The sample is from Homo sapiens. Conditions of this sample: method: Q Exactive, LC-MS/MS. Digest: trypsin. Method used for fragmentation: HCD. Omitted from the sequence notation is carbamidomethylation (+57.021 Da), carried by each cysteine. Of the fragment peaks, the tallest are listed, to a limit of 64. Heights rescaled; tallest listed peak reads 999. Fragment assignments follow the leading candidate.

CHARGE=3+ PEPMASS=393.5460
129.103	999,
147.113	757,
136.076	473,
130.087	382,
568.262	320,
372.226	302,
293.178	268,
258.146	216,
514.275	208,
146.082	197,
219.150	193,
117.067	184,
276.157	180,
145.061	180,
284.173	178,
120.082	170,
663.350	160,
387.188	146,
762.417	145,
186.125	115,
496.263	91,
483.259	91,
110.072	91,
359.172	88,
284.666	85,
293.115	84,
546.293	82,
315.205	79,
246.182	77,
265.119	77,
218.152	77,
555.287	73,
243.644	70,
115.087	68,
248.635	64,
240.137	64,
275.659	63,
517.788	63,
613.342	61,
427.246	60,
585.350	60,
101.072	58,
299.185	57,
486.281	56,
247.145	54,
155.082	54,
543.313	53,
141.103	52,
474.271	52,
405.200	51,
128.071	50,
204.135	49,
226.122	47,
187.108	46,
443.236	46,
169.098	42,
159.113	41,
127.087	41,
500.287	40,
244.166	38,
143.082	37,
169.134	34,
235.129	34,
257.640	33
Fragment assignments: 147.113 (y1) | 218.152 (y2) | 315.205 (y3) | 372.226 (y4) | 500.287 (y5) | 663.350 (y6) | 762.417 (y7) | 474.271 (y9^2) | 517.788 (y10^2) | 546.293 (y11^2) | 145.061 (b2) | 129.103 (y1-H2O) | 130.087 (y1-NH3) | 483.259 (y5-NH3) | 117.067 (a2) | 226.122 (internal GPA) | 101.072 (immonium Q) | 136.076 (immonium Y)
Peptide candidates: {"SGSGKVYQGPAK": "99%"}
Mods: none | Chemical formula: C51H83N15O17 | Precursor error: +6.0 ppm | Species: Homo sapiens | Observed mass: 1177.616 Da | Residues whose order the peaks leave open: G4-K5
Apparently also in the isolation window: AARQSVYEEK, 3+, precursor 394.21. Ions: 143.082 (b2) | 276.157 (y2) | 299.185 (b3) | 405.200 (y3) | 427.246 (b4) | 514.275 (b5) | 568.262 (y4) | 613.342 (b6)